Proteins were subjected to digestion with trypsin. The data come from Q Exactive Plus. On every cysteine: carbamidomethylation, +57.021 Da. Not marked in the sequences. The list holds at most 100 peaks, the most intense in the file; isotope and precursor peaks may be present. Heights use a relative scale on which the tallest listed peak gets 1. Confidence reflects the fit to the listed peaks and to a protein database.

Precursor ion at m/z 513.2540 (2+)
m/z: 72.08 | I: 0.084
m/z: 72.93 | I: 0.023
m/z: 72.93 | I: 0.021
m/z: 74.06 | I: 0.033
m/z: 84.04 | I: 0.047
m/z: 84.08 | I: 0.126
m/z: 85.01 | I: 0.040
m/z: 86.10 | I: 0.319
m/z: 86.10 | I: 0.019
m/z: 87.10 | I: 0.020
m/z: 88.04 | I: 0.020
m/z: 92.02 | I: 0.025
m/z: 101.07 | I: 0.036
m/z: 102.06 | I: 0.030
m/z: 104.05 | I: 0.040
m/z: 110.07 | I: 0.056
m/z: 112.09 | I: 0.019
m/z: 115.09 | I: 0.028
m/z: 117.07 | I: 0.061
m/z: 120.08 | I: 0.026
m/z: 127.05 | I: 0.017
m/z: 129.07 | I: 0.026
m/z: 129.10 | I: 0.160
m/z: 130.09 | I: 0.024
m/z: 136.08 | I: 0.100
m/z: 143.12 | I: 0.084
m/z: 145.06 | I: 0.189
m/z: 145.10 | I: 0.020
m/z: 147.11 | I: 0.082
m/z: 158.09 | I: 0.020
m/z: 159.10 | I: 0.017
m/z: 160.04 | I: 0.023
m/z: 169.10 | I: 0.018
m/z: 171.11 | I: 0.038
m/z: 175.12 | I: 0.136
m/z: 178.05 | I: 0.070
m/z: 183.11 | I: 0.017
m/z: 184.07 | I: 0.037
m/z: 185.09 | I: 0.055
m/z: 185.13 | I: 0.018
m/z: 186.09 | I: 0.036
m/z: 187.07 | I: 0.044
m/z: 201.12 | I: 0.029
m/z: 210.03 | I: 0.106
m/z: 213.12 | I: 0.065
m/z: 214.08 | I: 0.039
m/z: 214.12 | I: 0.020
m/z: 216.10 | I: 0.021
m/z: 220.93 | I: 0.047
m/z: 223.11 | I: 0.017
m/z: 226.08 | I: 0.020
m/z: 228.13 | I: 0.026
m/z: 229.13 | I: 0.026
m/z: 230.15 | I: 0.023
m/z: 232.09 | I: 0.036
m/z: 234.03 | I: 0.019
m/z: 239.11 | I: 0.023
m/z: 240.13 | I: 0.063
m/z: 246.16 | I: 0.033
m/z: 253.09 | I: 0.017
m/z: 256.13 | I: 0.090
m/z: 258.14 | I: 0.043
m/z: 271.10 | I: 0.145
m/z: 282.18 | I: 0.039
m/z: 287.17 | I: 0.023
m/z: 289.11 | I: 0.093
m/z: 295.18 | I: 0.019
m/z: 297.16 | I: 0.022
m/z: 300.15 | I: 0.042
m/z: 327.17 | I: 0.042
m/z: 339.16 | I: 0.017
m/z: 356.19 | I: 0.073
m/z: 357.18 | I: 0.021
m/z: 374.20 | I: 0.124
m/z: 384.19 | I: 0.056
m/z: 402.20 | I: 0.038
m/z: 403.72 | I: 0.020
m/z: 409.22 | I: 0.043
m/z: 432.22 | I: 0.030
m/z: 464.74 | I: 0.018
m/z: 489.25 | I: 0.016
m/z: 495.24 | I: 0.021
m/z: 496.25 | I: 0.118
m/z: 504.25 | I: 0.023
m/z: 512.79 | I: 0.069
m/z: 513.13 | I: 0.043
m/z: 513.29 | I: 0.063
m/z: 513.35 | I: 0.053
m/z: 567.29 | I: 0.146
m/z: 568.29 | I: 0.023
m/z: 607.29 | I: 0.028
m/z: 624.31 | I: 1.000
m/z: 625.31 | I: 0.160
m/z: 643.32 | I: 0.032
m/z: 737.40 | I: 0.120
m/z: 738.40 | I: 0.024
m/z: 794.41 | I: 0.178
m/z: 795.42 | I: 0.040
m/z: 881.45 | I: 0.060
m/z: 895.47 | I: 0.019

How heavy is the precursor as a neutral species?
1024.493 Da. Working: subtract the proton mass 1.00728 from the m/z, then multiply by 2.

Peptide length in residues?
The peptide is 11 residues long.

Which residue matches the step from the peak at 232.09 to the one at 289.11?
The two peaks differ by 57.02; this matches glycine (G), residue mass 57.02.

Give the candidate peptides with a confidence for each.
SGSGLGASYAR
Confidence: 99%

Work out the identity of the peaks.
624.31 [y6], 86.10 [immonium L/I], 145.06 [b2], 794.41 [y8], 625.31 [y6 M+1], 567.29 [y5], 271.10 [b4-H2O], 175.12 [y1], 374.20 [a5], 737.40 [y7], 496.25 [y4], 136.08 [immonium Y], 289.11 [b4], 143.12 [int. GL-CO], 240.13 [int. SGL-H2O], 117.07 [a2], 881.45 [y9], 384.19 [b5-H2O], 409.22 [y3], 258.14 [int. SGL], 795.42 [y8 M+1], 214.08 [b3-H2O], 402.20 [b5], 171.11 [int. GL], 101.07 [int. GA-CO], 232.09 [b3], 246.16 [y2], 432.22 [y9-H2O++], 607.29 [y6-NH3], 129.07 [int. GA], 229.13 [y2-NH3], 228.13 [int. GLG], 738.40 [y7 M+1], 504.25 [precursor-H2O++], 216.10 [int. GAS], 87.10 [immonium L/I M+1], 158.09 [y1-NH3], 112.09 [immonium R-NH3], 127.05 [b2-H2O]

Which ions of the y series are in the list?
y1, y2, y3, y4, y5, y6, y7, y8 and y9.

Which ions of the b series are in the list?
b2, b3, b4 and b5.

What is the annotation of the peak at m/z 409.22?
The m/z 409.22 peak is y3, meaning the last 3 residues (YAR), charge 1+.